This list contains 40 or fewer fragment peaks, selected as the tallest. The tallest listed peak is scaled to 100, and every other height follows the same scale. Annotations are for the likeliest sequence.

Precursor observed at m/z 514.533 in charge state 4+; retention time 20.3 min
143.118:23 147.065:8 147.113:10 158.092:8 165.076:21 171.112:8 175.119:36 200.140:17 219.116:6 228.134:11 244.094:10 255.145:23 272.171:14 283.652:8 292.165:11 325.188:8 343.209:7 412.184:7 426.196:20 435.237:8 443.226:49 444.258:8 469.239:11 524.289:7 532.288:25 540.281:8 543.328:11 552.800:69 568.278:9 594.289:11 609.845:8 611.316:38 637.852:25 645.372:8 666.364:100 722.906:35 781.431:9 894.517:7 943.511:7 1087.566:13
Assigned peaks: 175.119 [y1 +R] | 272.171 [y2 +P] | 343.209 [y3 +A] | 444.258 [y4 +T] | 543.328 [y5 +V] | 524.289 [y9^2] | 552.800 [y10^2 +G] | 637.852 [y12^2 +GI] | 666.364 [y13^2 +G] | 722.906 [y14^2 +I] | 200.140 [b2 +AK] | 443.226 [b4 +EN] | 540.281 [b5 +P] | 611.316 [b6 +A] | 158.092 [y1-17] | 255.145 [y2-17] | 943.511 [y8-17] | 1087.566 [y10-17] | 426.196 [b4-17] | 594.289 [b6-17] | 143.118 [int. IG-28] | 171.112 [int. IG] | 228.134 [int. IGG] | 244.094 [int. EN] | 412.184 [int. ENPA] | 469.239 [int. KENP]
Hits:
1) AKENPAIGGIGSNFRVTAPR: high
Mods: none; Intensity explained: 80%; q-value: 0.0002; Protein's organism: Nitrospira moscoviensis

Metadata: This one is from Nitrospira moscoviensis. Experimental condition: strain: M-1; genome: NZ_CP011801.1; material: cells; medium: NOB mineral salts medium with nitrite; setting: membrane bioreactor, steady state; extract: membrane protein fraction (DDM solubilised). Digestion protease: trypsin. Tandem mass spectra were obtained on Q Exactive.